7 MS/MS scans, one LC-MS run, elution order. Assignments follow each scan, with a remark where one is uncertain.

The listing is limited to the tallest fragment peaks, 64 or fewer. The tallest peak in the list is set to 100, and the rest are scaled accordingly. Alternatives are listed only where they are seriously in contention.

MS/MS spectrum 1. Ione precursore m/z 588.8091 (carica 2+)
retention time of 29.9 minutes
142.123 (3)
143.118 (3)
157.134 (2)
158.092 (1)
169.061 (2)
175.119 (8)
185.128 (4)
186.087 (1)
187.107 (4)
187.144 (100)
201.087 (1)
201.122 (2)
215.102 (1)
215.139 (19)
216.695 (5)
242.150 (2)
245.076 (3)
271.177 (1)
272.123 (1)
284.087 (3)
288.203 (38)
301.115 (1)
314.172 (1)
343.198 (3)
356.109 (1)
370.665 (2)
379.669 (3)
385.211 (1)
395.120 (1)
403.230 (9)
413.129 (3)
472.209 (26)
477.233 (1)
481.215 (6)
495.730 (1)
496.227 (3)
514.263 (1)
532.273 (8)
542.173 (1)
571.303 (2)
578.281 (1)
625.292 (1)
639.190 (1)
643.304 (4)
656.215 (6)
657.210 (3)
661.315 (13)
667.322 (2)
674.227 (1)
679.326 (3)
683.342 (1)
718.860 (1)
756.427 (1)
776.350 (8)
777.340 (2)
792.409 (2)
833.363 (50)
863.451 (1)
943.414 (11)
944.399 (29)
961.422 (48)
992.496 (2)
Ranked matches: unidentified
Measured neutral mass: 1175.604 Da

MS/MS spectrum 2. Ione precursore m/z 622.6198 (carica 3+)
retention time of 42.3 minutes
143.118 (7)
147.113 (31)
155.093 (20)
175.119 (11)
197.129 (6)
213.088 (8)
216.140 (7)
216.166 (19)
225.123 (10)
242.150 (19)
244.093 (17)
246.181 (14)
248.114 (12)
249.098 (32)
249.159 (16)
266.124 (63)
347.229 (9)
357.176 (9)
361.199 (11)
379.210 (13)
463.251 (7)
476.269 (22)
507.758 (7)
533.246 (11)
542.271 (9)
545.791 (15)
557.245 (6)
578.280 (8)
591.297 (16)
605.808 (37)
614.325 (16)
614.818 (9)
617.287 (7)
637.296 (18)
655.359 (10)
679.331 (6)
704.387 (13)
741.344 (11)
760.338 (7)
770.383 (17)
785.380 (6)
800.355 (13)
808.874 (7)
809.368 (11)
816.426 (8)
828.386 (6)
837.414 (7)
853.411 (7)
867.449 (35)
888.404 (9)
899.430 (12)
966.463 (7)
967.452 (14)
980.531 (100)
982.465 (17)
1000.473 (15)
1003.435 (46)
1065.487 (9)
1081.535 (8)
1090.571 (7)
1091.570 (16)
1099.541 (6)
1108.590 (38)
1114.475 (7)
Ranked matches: {"EHEGAIYPDNTTDFQK with an M+1 precursor": "30%"}
Measured neutral mass: 1864.838 Da (M+1 peak)
Peak identities:
147.113,y1
249.098,b2-H2O
533.246,y9++
637.296,b6
800.355,b7
853.411,y7
1065.487,y9

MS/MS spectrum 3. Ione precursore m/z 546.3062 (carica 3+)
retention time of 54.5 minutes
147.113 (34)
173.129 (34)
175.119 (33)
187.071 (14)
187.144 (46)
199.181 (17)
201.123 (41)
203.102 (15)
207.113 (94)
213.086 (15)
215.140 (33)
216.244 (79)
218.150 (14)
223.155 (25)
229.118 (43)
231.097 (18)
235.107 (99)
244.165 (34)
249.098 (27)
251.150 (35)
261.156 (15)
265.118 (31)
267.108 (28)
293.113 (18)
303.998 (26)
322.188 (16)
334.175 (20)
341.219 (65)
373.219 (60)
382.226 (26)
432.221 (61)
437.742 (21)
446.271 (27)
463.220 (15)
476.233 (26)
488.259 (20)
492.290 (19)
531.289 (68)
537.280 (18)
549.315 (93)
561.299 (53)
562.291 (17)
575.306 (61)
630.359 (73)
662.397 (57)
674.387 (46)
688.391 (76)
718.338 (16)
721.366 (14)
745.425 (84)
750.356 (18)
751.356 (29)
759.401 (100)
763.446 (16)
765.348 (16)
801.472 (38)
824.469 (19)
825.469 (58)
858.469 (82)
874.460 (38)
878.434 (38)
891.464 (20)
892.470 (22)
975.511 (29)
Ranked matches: {"HLAGLGLTEAIDK[+57.0215]NK": "90%"}
Explained intensity: 31%
From protein: Serpin H1 (SERPINH1, Q2KJH6)
Measured neutral mass: 1635.897 Da
Peak identities:
147.113,y1
223.155,a2
251.150,b2
261.156,y2
322.188,b3
341.219,internal-GLGL
373.219,y6++
382.226,b8++
446.271,y3
488.259,y8++
492.290,b5
549.315,b6
561.299,y4
662.397,b7
674.387,y5
745.425,y6
763.446,b8
874.460,y7
975.511,y8

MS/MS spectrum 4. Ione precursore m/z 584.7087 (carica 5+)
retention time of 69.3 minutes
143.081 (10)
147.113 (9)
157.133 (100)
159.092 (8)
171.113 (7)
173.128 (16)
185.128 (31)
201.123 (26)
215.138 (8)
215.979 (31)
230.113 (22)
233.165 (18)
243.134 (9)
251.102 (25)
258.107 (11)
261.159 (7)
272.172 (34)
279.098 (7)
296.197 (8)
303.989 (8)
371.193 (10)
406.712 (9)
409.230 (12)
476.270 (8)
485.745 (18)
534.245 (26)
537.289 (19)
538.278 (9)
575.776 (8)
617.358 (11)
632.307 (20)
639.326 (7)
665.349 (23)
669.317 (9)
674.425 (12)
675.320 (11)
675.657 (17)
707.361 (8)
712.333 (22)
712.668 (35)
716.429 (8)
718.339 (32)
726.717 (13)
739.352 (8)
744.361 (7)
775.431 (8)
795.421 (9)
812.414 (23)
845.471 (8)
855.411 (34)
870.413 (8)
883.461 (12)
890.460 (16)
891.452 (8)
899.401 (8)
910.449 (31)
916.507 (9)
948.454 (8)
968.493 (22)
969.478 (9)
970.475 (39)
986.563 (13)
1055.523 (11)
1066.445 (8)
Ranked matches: {"AADLQLEMTQEPHKKPDPSQPLLFGK with an M+1 precursor": "70%"}
Measured neutral mass: 2918.507 Da (M+1 peak)
Peak identities:
143.081,b2
147.113,y1
230.113,a3
258.107,b3
371.193,b4
674.425,y6
726.717,y19+++
986.563,y9

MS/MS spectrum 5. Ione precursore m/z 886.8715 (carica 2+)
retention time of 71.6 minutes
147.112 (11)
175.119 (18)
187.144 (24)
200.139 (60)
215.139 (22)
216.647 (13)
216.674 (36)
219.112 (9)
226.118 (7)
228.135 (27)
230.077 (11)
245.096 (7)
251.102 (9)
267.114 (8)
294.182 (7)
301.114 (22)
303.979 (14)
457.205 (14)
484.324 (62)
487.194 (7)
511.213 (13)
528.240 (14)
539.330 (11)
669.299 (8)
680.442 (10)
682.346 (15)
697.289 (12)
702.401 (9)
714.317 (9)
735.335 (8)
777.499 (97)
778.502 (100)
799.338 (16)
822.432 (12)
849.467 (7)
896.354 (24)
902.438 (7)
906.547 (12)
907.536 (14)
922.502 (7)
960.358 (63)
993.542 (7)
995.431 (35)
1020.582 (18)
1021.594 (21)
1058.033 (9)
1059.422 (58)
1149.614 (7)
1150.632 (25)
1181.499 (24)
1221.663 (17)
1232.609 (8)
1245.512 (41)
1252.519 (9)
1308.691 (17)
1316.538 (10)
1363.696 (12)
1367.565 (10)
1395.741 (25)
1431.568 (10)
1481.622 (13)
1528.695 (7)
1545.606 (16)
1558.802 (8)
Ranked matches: {"NINDAWVC[+57.0215]TN[+0.9840]DM[+15.9949]FR": "90%"}
Explained intensity: 38%
From protein: Nuclear transport factor 2 (NUTF2, Q32KP9)
Measured neutral mass: 1771.728 Da
Peak identities:
175.119,y1
200.139,a2
228.135,b2
301.114,internal-NDA
457.205,b4
487.194,internal-NDAW
511.213,b5-NH3
528.240,b5
697.289,b6-NH3
714.317,b6
896.354,y7-CH4SO
960.358,y7
995.431,y8-CH4SO
1059.422,y8
1181.499,y9-CH4SO
1245.512,y9
1316.538,y10
1367.565,y11-CH4SO
1431.568,y11
1545.606,y12

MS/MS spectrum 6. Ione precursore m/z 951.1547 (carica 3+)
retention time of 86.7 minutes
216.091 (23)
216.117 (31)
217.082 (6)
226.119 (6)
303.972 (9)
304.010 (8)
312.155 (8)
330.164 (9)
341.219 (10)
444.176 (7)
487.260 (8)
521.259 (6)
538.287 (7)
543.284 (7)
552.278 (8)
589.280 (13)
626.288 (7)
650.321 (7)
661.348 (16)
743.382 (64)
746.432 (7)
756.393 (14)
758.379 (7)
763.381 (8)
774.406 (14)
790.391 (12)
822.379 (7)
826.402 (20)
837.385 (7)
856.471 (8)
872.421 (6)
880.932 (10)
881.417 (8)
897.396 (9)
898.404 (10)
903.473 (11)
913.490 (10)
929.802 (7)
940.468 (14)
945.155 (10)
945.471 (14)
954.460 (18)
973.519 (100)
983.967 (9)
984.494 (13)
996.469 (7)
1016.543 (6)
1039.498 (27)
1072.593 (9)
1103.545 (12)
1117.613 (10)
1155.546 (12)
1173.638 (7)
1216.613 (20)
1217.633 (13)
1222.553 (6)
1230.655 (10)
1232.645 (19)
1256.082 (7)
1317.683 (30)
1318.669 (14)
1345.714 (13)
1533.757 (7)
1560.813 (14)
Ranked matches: {"ALDELRQNYLTSESGTVPLLEDTASK with an M+1 precursor": "90%"}
Explained intensity: 32%
Measured neutral mass: 2850.442 Da (M+1 peak)
Peak identities:
487.260,y9++
521.259,y5
552.278,b9++
758.379,b13-H2O++
763.381,y7
880.932,b16-H2O++
881.417,b16-NH3++
940.468,b8
945.155,precursor-NH3+++
973.519,y9
1072.593,y10
1103.545,b9
1173.638,y11
1216.613,b10
1230.655,y12
1317.683,b11
1533.757,b13

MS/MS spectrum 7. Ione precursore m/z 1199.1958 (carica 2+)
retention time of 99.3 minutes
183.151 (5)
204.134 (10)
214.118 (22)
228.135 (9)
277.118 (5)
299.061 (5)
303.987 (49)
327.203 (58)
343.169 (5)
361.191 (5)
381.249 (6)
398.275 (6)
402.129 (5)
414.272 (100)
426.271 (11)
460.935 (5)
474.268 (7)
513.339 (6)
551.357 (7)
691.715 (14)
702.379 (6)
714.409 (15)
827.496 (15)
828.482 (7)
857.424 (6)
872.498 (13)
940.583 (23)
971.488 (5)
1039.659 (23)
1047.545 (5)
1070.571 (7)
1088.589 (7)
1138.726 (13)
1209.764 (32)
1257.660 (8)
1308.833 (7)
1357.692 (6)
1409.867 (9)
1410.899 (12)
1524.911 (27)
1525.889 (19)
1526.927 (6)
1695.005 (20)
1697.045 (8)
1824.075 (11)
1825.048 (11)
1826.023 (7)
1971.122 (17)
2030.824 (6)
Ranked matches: {"VNLVFEGIDTVAVVLLNSVPIGK with an M+1 precursor": "99%"}
Explained intensity: 68%
Measured neutral mass: 2396.377 Da (M+1 peak)
Peak identities:
204.134,y2
214.118,b2
228.135,internal-NL
277.118,internal-FE
327.203,b3
398.275,a4
414.272,y4
426.271,b4
513.339,y5
702.379,b6
714.409,y7
827.496,y8
872.498,b8
940.583,y9
1039.659,y10
1070.571,b10-H2O
1138.726,y11
1209.764,y12
1308.833,y13
1409.867,y14
1524.911,y15
1695.005,y17
1824.075,y18
1971.122,y19

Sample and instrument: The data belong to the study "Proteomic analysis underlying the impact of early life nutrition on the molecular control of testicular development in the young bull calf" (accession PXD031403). The sample under study is from Bos taurus. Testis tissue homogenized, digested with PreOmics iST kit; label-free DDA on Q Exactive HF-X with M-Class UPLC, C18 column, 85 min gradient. Sample details: material: testes parenchyma. Digestion enzyme: trypsin. Peptides were fragmented with HCD.